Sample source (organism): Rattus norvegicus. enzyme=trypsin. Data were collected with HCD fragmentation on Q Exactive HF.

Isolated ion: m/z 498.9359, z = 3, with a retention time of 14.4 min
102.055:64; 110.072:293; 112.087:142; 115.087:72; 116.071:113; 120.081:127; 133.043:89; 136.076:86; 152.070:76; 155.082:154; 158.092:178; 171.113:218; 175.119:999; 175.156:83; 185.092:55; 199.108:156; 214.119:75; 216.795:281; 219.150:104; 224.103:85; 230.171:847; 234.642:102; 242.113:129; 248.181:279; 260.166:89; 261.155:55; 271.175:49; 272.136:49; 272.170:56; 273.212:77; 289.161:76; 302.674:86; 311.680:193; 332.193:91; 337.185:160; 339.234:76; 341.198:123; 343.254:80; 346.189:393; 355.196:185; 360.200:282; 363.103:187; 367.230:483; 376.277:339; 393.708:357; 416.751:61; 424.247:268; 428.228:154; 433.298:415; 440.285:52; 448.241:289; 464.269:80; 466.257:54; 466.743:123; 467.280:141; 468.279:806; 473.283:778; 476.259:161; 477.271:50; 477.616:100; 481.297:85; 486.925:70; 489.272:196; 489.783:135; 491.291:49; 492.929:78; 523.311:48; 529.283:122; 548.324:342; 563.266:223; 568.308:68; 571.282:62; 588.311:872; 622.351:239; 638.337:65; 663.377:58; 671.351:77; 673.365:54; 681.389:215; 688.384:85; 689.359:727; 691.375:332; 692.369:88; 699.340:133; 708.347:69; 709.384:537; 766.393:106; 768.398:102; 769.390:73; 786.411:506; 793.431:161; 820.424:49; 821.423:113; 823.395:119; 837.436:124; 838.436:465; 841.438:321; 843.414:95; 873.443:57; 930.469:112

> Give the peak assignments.
175.119 = y1, 588.311 = y5, 230.171 = intact tag, 468.279 = b2, 473.283 = y4, 689.359 = y6, 709.384 = b5, 786.411 = y7, 367.230 = b1, 346.189 = b5-H2O^2+, 393.708 = y7^2+, 691.375 = b5-H2O, 110.072 = immonium H, 360.200 = y3, 622.351 = b4, 171.113 = internal TP-CO, 681.389 = a5, 311.680 = b4^2+, 355.196 = b5^2+, 158.092 = y1-NH3, 199.108 = internal TP, 155.082 = internal PG, 112.087 = immonium R-NH3, 242.113 = internal PGS, 930.469 = y9, 234.642 = b2^2+, 768.398 = y7-H2O, 302.674 = b4-H2O^2+, 224.103 = internal PGS-H2O, 492.929 = precursor-H2O^3+, 671.351 = y6-H2O, 289.161 = y2, 339.234 = a1, 769.390 = y7-NH3, 568.308 = b9^2+, 571.282 = y5-NH3, 873.443 = y8, 185.092 = internal SP, 440.285 = a2, 272.136 = y2-NH3

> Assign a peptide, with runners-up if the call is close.
[TMT6plex]-HTPGSPTN[Deamidated]LANR - very high, 99%

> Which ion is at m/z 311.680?
For m/z 311.680, the assignment is b4^2+: the first 4 residues (HTPG), charge 2+.

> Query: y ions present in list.
y1, y2, y3, y4, y5, y6, y7, y8 and y9.